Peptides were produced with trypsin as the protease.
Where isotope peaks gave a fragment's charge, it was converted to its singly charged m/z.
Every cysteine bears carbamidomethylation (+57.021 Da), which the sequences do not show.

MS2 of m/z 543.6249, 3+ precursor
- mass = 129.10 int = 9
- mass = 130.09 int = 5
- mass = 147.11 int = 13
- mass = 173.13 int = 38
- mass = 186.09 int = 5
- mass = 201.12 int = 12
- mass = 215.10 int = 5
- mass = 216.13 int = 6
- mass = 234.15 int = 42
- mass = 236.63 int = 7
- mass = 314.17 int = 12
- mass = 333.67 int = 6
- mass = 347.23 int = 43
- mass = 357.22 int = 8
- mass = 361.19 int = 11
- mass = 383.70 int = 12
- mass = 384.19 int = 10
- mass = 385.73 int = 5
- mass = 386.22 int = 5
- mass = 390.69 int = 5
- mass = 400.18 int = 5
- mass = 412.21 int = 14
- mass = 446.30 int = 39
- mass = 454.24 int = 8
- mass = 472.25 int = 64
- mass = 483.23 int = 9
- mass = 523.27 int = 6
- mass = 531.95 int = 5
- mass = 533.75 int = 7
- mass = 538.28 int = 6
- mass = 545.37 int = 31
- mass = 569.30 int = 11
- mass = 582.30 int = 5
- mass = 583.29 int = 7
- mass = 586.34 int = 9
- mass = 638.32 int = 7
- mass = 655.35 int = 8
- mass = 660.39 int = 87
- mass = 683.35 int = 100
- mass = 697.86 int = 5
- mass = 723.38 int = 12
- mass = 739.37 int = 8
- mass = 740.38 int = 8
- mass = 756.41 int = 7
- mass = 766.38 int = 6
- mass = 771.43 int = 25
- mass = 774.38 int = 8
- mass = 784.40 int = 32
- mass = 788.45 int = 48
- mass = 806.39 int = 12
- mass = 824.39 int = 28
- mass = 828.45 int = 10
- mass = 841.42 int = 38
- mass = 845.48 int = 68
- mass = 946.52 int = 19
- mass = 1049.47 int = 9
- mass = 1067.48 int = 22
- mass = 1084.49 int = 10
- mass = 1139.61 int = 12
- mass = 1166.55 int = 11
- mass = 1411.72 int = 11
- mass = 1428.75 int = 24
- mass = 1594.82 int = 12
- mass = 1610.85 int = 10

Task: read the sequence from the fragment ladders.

The neutral mass calculated from the precursor m/z 543.6249 and charge 3+ is 1627.853 Da.

y ladder from the C-terminus, baseline water + proton = 19.018:
y1 147.11: +128.09 = K
y2 234.15: +87.04 = S
y3 347.23: +113.08 = L/I
y4 446.30: +99.07 = V
y5 545.37: +99.07 = V
y6 660.39: +115.02 = D
y7 788.45: +128.06 = Q
y8 845.48: +57.03 = G
y9 946.52: +101.04 = T
y ion 1428.75: +482.23 = an open gap
Last y ion to MH+: 200.11 = a gap that may be L/I + S, or T + V (this step gives no order)

Beginning at a proton (1.007), read the b ions from the N-terminus:
b2 201.12: +200.11 = a gap that may be L/I + S, or T + V (this step gives no order)
b3 357.22: +156.10 = R
b4 472.25: +115.03 = D
b5 569.30: +97.05 = P
b6 683.35: +114.05 = N
b7 784.40: +101.05 = T
b8 841.42: +57.02 = G

What the steps support is <gap 200.11>RDPNTGQDVVLSK; they leave the rest open. Leu and Ile weigh the same, so both are written L.

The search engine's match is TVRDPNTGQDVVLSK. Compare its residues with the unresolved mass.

200.11 Da is TV, whose residues add up to 200.116.
Whole peptide: calculated 1627.853 Da, measured 1627.853.

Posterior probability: 99%
Fragment annotation: 683.35 = b6 | 660.39 = y6 | 845.48 = y8 | 472.25 = b4 | 788.45 = y7 | 347.23 = y3 | 234.15 = y2 | 446.30 = y4 | 173.13 = a2 | 841.42 = b8 | 784.40 = b7 | 545.37 = y5 | 824.39 = b8-17 | 771.43 = y7-17 | 1428.75 = y13 | 1067.48 = b10-17 | 946.52 = y9 | 412.21 = b8-18(2+) | 147.11 = y1 | 314.17 = int(DVV) | 1139.61 = y11-18 | 383.70 = b7-18(2+) | 201.12 = b2 | 1411.72 = y13-17 | 569.30 = b5 | 1166.55 = b11-17 | 828.45 = y8-17 | 384.19 = b7-17(2+) | 129.10 = y1-18 | 483.23 = int(RDPN) | 357.22 = b3 | 655.35 = a6 | 533.75 = b10-18(2+) | 756.41 = a7 | 236.63 = b4(2+) | 583.29 = b11-18(2+) | 216.13 = y2-18 | 333.67 = b6-17(2+) | 766.38 = b7-18 | 186.09 = int(GQ) | 130.09 = y1-17 | 215.10 = int(DV) | 385.73 = y7-18(2+) | 400.18 = int(GQDV) | 386.22 = y7-17(2+)